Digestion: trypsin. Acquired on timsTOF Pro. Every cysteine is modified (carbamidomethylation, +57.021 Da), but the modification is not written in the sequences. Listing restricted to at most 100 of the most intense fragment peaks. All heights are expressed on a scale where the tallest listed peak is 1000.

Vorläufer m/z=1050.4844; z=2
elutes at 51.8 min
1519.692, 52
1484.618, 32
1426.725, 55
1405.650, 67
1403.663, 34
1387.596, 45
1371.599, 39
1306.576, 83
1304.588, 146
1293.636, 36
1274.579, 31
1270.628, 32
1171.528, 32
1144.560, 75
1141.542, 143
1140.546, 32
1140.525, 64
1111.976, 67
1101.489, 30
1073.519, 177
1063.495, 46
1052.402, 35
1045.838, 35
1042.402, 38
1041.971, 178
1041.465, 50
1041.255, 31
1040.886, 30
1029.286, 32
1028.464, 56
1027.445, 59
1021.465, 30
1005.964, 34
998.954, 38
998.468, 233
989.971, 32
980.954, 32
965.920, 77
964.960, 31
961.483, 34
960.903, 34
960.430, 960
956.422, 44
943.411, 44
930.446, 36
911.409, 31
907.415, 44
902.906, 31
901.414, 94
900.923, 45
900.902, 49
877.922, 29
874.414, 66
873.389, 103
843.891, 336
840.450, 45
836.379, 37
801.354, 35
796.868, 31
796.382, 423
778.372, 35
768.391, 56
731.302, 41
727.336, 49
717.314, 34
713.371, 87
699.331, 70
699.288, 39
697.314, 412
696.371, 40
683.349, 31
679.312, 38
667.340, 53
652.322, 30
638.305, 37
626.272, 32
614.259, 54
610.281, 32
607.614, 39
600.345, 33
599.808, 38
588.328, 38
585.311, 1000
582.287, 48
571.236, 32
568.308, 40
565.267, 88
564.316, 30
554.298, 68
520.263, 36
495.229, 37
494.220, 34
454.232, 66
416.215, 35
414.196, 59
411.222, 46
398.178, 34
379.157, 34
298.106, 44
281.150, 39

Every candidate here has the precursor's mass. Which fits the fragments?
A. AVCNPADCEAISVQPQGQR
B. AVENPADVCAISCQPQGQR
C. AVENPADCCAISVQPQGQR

B, that is, AVENPADVCAISCQPQGQR. b and y ions matched in the spectrum: 3 for A, 18 for B and 9 for C.

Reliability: firm, 99%
Marked peaks: y5 at 585.311, y6 at 713.371, y7 at 873.389, y8 at 960.430, y9 at 1073.519, y10 at 1144.560, y11 at 1304.588, y12 at 1403.663, y15^2+ at 843.891, y16^2+ at 900.902, b4 at 414.196, b6 at 582.287, b7 at 697.314, b8 at 796.382, b9 at 956.422, b10 at 1027.445, b11 at 1140.525, b13 at 1387.596, y8-17 at 943.411, y18-18^2+ at 1005.964, b5-17 at 494.220, b6-17 at 565.267, b7-18 at 679.312, b8-18 at 778.372, a8 at 768.391, p-18^2+ at 1041.465, p-17^2+ at 1041.971, PADVCA internal at 614.259